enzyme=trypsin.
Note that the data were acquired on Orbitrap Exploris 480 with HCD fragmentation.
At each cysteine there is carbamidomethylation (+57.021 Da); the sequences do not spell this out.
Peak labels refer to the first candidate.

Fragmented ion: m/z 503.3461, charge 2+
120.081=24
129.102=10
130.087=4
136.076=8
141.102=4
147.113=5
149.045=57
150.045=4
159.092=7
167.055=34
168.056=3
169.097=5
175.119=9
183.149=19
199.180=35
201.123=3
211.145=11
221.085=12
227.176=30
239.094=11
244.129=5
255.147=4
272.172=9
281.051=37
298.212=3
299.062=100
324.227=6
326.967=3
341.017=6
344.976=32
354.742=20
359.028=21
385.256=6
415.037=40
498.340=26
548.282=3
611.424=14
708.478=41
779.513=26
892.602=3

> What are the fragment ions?
y1 (175.119) | y2 (272.172) | y3 (385.256) | y4 (498.340) | y5 (611.424) | y6 (708.478) | y6^2 (354.742) | y7 (779.513) | y8 (892.602) | b2 (227.176) | b3 (298.212) | y2-NH3 (255.147) | a2 (199.180) | internal PIL (324.227)

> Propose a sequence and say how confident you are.
LLAPILIPR (confidence 0.99)

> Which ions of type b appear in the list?
b2 and b3.

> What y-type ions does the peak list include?
y1, y2, y3, y4, y5, y6, y7 and y8.

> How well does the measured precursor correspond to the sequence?
The mass error is +3.0 ppm, as the calculated m/z is 503.3446.